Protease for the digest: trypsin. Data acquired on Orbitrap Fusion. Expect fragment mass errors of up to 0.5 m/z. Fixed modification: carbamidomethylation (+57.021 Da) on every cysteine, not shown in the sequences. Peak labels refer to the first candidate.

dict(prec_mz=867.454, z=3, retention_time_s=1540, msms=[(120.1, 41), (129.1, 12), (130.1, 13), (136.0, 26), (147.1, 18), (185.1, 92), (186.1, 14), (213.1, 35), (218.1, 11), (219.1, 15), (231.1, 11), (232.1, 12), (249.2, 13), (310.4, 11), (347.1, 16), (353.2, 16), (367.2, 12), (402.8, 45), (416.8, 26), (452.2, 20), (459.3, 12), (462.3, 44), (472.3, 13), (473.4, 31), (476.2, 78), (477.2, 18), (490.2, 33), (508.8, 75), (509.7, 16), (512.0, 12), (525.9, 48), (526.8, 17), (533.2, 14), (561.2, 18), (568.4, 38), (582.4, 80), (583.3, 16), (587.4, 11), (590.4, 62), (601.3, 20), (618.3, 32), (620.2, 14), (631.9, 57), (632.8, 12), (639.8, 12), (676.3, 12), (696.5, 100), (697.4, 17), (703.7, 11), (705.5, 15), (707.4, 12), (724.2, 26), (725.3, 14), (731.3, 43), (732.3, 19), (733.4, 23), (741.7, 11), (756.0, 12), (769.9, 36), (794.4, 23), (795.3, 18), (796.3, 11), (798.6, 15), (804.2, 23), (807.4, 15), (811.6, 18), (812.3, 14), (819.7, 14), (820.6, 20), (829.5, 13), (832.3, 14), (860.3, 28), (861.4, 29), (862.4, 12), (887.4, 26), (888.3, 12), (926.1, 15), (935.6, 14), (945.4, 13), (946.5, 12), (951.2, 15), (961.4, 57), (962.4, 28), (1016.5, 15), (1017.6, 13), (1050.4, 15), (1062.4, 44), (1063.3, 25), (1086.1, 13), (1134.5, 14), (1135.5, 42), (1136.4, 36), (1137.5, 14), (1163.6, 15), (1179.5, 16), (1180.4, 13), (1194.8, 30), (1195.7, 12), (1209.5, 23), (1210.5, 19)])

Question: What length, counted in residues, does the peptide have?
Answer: The peptide is 23 residues long.

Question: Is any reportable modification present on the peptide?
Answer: The answer is no.

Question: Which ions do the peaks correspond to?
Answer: y1 +K 147.1 | y2 +A 218.1 | y5 +SNA 490.2 | y6 +Q 618.3 | y7 +L 731.3 | y8 +E 860.3 | y9 +T 961.4 | y10 +T 1062.4 | y11 +F 1209.5 | b2 +LV 213.1 | b7 832.3 | b7^2 416.8 | b8 +I 945.4 | b8^2 473.4 | b9 +A 1016.5 | b9^2 508.8 | b10 +F 1163.6 | b10^2 582.4 | b11^2 +V 631.9 | b12^2 +E 696.5 | b13^2 +F 769.9 | b14^2 +T 820.6 | b16^2 +TE 935.6 | a2 185.1 | F immonium 120.1 | y7 M+1 732.3 | y9 M+1 962.4 | y10 M+1 1063.3 | y11 M+1 1210.5

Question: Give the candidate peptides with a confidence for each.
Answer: LVPNRHDIAFVEFTTELQSNAAK
Confidence in the match: high

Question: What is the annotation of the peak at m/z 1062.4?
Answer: m/z 1062.4 represents y10, namely the last 10 residues (TTELQSNAAK), charge 1+.

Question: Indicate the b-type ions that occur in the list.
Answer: b2, b7, b8, b9, b10, b11, b12, b13, b14 and b16.